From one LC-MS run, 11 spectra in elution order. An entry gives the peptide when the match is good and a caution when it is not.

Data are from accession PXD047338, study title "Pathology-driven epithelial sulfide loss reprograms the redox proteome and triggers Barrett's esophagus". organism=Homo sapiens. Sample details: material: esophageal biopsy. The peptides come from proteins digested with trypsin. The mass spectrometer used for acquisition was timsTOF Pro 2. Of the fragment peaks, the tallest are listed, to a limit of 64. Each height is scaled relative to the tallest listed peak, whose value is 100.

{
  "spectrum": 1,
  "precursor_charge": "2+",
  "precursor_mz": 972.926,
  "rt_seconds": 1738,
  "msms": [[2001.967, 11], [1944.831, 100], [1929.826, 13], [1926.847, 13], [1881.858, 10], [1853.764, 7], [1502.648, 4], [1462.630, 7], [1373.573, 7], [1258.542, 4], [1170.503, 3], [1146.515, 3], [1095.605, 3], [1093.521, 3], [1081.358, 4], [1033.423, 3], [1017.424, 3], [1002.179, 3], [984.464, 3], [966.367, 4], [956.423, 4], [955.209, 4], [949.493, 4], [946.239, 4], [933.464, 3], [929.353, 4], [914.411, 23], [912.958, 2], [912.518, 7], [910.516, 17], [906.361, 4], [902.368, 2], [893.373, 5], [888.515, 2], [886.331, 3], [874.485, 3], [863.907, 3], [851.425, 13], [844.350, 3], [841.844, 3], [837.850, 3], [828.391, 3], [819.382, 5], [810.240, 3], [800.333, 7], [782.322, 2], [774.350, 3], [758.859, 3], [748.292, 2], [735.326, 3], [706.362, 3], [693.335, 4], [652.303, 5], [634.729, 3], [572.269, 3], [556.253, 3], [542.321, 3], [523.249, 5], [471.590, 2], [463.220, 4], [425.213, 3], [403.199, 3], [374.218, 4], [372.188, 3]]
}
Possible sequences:
1. AAQTAEDAMQIM(diox)EQM(ox)TK - 25%
2. AAQTAEDAM(ox)QIM(diox)EQMTK - 10%
3. AAQTAEDAM(diox)QIMEQM(ox)TK - 5%
What each peak is (top candidate):
- y4, 523.249
- y5, 652.303
- y10, 1258.542
- y11, 1373.573
- y14²⁺, 837.850
- b4, 372.188
- b6, 572.269
- b10, 1017.424
- y9-NH3, 1170.503
- y15-NH3²⁺, 893.373
- b5-H2O, 425.213
- parent, 1944.831

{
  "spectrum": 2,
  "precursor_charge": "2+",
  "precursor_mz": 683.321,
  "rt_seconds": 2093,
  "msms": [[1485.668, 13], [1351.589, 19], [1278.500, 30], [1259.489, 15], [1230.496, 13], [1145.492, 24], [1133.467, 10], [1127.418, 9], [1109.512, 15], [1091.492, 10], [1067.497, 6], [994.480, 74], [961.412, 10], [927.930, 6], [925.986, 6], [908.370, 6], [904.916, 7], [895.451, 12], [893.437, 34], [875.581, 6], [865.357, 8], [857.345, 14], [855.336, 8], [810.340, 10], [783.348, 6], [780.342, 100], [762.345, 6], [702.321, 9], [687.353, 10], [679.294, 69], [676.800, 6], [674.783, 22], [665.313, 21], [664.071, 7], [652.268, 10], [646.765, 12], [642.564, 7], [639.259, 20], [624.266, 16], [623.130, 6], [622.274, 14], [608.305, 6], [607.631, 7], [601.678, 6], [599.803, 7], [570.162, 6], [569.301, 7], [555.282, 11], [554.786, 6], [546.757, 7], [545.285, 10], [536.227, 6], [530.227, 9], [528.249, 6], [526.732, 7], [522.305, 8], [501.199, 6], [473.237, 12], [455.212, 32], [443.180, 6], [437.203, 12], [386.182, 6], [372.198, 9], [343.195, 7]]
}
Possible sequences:
1. EEITITGSDGSTR - 90%
What each peak is:
- y6, 622.274
- y7, 679.294
- y8, 780.342
- y9, 893.437
- y10, 994.480
- b6, 687.353
- y8-H2O, 762.345
- y11-H2O²⁺, 545.285
- b4-H2O, 455.212

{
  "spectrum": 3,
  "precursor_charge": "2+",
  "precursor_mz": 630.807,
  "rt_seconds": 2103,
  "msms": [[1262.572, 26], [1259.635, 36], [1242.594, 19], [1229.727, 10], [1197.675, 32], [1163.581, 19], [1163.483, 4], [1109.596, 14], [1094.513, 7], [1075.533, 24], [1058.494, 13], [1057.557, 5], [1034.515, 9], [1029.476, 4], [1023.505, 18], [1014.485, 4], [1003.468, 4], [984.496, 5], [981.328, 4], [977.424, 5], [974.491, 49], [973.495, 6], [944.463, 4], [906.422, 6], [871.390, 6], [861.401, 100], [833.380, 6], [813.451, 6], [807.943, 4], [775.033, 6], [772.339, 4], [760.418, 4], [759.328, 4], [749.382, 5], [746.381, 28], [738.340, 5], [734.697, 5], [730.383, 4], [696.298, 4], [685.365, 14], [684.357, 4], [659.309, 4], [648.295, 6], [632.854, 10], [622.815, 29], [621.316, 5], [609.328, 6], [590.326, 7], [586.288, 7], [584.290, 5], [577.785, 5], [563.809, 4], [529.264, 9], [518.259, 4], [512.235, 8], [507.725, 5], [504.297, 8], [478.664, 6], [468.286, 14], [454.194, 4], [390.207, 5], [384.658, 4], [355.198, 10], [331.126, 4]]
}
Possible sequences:
1. ANTLDN(deam)QLTNR - 80%
2. ANTLDNQ(deam)LTNR - 15%
What each peak is (top candidate):
- y3, 390.207
- y6, 746.381
- y7, 861.401
- y8, 974.491
- y9, 1075.533
- y9-NH3, 1058.494
- y9-H2O²⁺, 529.264
- y10-H2O²⁺, 586.288

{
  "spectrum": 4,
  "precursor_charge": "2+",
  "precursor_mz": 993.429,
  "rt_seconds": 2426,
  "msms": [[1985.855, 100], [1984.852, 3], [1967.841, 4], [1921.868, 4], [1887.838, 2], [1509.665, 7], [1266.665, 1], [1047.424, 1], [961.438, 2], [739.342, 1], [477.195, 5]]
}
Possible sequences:
1. PSYEPQETDSLSQM(ox)ETK - 60%
What each peak is:
- y6, 739.342
- y13, 1509.665
- b4, 477.195
- b9, 1047.424
- parent-CH4SO²⁺, 961.438
- parent, 1985.855

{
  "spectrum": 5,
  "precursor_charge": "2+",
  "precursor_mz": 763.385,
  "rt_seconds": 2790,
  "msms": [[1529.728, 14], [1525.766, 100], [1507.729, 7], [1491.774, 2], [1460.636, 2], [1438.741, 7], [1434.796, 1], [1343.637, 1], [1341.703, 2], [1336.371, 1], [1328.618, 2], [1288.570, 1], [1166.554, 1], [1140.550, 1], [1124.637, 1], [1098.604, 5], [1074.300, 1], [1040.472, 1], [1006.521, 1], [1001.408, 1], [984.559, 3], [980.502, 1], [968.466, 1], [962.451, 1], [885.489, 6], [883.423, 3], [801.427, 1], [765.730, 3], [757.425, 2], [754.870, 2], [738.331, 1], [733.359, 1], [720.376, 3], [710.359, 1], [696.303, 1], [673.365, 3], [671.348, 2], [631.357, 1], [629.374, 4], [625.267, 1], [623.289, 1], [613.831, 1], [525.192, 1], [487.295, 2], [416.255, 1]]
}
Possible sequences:
1. SPN(deam)QNVQQAAAGALR - 95%
What each peak is:
- y5, 487.295
- y7, 629.374
- y8, 757.425
- y9, 885.489
- y10, 984.559
- y11, 1098.604
- y12²⁺, 613.831
- y13, 1341.703
- y13²⁺, 671.348
- y14, 1438.741
- b5-NH3, 525.192
- parent-NH3²⁺, 754.870
- parent, 1525.766

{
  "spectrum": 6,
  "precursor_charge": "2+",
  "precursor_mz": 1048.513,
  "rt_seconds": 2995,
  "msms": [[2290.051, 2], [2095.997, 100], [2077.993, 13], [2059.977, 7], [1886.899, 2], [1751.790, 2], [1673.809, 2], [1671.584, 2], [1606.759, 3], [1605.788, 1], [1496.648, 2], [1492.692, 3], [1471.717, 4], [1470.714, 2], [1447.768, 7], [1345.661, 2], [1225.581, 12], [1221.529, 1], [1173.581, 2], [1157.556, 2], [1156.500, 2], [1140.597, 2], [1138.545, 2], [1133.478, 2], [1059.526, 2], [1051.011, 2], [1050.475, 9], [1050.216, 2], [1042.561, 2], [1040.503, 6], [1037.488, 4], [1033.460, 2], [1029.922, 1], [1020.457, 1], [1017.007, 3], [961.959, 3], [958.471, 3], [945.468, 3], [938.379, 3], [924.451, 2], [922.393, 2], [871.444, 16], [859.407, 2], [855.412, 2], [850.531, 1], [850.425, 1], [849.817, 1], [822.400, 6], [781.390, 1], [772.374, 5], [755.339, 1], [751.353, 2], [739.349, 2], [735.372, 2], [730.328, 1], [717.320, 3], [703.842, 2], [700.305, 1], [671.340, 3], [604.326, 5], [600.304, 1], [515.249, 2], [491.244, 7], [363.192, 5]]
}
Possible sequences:
1. SAELNKEVSTNTAM(ox)IQTS(fo)K - 50%
2. SAELNKEVSTNTAM(ox)IQT(fo)SK - 40%
What each peak is (top candidate):
- y3, 363.192
- y4, 491.244
- y5, 604.326
- y6, 751.353
- y7, 822.400
- y9, 1037.488
- y10, 1138.545
- y11, 1225.581
- b5, 515.249
- b7, 772.374
- b8, 871.444
- b9, 958.471
- b10, 1059.526
- b11, 1173.581
- b13, 1345.661
- b14, 1492.692
- b15, 1605.788
- y9-NH3, 1020.457

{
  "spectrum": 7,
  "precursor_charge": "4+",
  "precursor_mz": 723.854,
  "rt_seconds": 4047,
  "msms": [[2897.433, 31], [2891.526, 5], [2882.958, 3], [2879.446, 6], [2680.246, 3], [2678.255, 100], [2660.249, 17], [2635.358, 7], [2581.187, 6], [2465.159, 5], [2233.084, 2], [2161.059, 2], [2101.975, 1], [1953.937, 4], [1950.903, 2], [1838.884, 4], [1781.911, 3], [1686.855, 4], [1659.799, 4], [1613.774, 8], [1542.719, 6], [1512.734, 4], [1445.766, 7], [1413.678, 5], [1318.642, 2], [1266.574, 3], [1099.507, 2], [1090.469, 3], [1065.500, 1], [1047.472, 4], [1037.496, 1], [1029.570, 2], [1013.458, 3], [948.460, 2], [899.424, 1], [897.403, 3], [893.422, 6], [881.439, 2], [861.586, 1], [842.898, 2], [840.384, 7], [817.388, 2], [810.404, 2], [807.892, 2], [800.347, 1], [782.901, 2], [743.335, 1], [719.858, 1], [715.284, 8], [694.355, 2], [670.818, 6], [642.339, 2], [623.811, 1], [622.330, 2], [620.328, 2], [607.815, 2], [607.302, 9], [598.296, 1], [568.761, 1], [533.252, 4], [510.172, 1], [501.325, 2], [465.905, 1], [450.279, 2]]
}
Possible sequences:
1. TLPN(deam)GRDALDGPAAEAEPEHSFDGLRR - 40%
What each peak is:
- y4, 501.325
- y10²⁺, 607.302
- y12, 1413.678
- y13, 1542.719
- y14, 1613.774
- y15²⁺, 842.898
- y17, 1838.884
- y18, 1953.937
- y24, 2581.187
- y25, 2678.255
- y25³⁺, 893.422
- b17²⁺, 840.384
- b21²⁺, 1065.500
- y9-NH3, 1099.507
- y10-H2O²⁺, 598.296
- y25-H2O, 2660.249
- b6-H2O, 622.330
- b10-NH3, 1037.496
- b20-NH3²⁺, 1013.458

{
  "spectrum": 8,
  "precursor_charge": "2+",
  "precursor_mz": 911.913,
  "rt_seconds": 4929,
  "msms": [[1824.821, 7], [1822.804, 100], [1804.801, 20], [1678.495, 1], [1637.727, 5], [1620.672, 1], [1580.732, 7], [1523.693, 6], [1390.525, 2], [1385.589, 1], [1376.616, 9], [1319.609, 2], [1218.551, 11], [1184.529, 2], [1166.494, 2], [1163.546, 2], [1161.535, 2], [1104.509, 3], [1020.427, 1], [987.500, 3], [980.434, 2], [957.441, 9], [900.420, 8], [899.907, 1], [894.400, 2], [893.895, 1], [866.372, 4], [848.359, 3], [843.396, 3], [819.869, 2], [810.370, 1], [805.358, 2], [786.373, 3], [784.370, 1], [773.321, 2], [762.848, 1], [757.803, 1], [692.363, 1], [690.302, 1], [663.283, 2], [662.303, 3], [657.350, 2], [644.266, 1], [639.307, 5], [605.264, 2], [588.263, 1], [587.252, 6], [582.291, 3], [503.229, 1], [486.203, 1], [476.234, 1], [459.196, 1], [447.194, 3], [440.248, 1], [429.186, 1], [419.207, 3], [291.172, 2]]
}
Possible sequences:
1. GGAGGFGTGGFGGGFGGSFSGK - 99%
What each peak is:
- y3, 291.172
- y6, 582.291
- y7, 639.307
- y8, 786.373
- y9, 843.396
- y10, 900.420
- y11, 957.441
- y12, 1104.509
- y13, 1161.535
- y14, 1218.551
- y15, 1319.609
- y16, 1376.616
- y17, 1523.693
- y18, 1580.732
- y19, 1637.727
- b6, 447.194
- b8, 605.264
- b11, 866.372
- b13, 980.434
- b15, 1184.529
- b18, 1385.589
- y19-H2O²⁺, 810.370
- b6-H2O, 429.186
- b7-H2O, 486.203
- b8-H2O, 587.252
- b9-H2O, 644.266
- b11-H2O, 848.359
- b15-H2O, 1166.494
- parent, 1822.804

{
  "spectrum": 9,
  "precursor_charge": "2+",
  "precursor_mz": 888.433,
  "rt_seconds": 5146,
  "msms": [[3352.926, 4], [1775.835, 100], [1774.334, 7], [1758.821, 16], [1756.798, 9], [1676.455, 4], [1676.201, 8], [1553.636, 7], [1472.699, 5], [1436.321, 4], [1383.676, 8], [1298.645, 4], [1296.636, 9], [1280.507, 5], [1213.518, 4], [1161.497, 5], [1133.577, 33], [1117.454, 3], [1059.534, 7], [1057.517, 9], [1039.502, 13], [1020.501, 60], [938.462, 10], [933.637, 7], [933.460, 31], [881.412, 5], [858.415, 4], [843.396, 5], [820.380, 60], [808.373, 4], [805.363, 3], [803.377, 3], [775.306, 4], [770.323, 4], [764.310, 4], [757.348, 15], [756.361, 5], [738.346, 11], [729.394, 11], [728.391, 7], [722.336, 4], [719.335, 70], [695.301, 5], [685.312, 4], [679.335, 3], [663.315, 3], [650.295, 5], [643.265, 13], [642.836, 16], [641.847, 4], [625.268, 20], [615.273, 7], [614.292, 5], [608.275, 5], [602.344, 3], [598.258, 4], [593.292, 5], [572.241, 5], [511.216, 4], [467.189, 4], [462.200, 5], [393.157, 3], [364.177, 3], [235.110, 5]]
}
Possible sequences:
1. YAASSYLSLTPEQW(diox)K - 75%
What each peak is:
- y5, 719.335
- y6, 820.380
- y7, 933.460
- y8, 1020.501
- y9, 1133.577
- y10, 1296.636
- y11, 1383.676
- b2, 235.110
- b6, 643.265
- b7, 756.361
- b8, 843.396
- b10, 1057.517
- b5-H2O, 462.200
- b6-H2O, 625.268
- b7-H2O, 738.346
- b9-H2O, 938.462
- b10-H2O, 1039.502
- a6, 615.273
- parent, 1775.835

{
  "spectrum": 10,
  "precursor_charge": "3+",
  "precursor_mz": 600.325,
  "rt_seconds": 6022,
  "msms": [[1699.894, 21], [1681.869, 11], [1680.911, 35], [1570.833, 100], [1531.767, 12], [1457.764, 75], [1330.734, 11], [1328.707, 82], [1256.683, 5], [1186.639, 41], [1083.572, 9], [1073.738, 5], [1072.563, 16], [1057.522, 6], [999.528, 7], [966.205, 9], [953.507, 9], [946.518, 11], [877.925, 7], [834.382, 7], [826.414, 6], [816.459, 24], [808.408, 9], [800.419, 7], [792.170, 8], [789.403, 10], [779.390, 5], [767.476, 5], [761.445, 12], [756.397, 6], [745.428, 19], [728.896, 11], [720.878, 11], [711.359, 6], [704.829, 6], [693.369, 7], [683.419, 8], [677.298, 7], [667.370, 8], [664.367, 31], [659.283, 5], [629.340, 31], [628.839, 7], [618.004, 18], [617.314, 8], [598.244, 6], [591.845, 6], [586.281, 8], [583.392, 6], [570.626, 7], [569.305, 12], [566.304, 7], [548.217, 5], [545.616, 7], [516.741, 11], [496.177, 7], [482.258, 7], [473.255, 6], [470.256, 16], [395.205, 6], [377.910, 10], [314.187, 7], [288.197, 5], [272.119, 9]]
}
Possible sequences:
1. VELEAALQQAKEELAR selected as M+1 - 85%
What each peak is:
- y5, 617.314
- y6, 745.428
- y7, 816.459
- y9, 1072.563
- y11, 1256.683
- y11²⁺, 628.839
- y12²⁺, 664.367
- y13²⁺, 728.896
- y15-H2O, 1680.911
- y15-NH3, 1681.869
- b13-H2O²⁺, 711.359
- y11²⁺ 13C, 629.340

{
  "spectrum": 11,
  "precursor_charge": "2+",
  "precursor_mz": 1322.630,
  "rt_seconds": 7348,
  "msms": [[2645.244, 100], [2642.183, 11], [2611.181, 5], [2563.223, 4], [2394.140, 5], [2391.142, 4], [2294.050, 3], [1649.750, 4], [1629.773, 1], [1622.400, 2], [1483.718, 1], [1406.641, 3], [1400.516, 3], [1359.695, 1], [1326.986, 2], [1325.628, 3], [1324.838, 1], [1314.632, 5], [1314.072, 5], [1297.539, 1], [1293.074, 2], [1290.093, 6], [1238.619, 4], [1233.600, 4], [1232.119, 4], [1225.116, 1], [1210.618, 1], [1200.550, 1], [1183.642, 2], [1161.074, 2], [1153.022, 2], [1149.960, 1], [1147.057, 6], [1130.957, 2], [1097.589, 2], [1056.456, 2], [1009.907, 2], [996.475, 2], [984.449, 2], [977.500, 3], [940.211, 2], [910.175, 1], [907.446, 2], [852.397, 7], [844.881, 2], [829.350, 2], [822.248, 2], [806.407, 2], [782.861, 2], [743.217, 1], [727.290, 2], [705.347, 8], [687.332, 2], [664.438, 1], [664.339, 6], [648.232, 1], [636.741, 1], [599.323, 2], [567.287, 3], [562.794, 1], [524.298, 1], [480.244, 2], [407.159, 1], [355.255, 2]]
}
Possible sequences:
1. IQHADVPSFATAPFFYM(ox)PQQVAY - 90%
What each peak is:
- y4, 480.244
- y6, 705.347
- y7, 852.397
- y11, 1406.641
- y14, 1649.750
- b6, 664.339
- b12, 1238.619
- b20²⁺, 1147.057
- b9-H2O, 977.500
- b15-H2O²⁺, 806.407
- a12, 1210.618